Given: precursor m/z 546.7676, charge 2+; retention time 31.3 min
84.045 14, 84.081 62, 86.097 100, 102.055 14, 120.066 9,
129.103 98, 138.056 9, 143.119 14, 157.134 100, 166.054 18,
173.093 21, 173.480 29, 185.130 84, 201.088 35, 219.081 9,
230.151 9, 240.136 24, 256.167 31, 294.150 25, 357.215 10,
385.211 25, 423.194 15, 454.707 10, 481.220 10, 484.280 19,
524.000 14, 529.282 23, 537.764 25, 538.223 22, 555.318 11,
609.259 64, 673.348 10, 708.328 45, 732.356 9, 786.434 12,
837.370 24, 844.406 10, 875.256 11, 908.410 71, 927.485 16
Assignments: 166.054 y1 +M[+15.9949] | 294.150 y2 +K | 423.194 y3 +E | 538.223 y4 +D | 609.259 y5 +A | 708.328 y6 +V | 837.370 y7 +E | 908.410 y8 +A | 454.707 y8++ | 185.130 b2 +AL | 256.167 b3 +A | 385.211 b4 +E | 484.280 b5 +V | 555.318 b6 +A | 927.485 b9 +DEK | 230.151 y2-CH4SO | 844.406 y8-CH4SO | 157.134 a2 | 357.215 a4 | 537.764 parent-H2O++ | 173.093 internal AE-CO | 201.088 internal AE | 84.045 imm(E-H2O) | 84.081 imm(K-NH3) | 86.097 imm(L/I) | 102.055 imm(E)
Best hit: ALAEVADEKM[+15.9949] (prob. 99%)
PTMs: oxidation on M10; Elemental formula: C45H77N11O18S; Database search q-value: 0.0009; Organism: Homo sapiens; Stretches of unproven order: A1-L2

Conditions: The sample analysed here came from Homo sapiens. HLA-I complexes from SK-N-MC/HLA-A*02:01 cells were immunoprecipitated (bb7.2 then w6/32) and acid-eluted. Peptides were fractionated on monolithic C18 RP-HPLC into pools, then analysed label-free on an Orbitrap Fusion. Sample conditions: run type: fraction series; strain: SK-N-MC expressing HLA-A*02:01; material: cells; health: Ewing sarcoma; treatment: interferon gamma; dose: 100 IU/mL; time: 24 h; extract: HLA class I peptides (bb7.2 immunoprecipitation); fraction: 5. Take into account that no protease digestion was applied to these peptides. Fragment spectra were generated by HCD and measured on Orbitrap Fusion.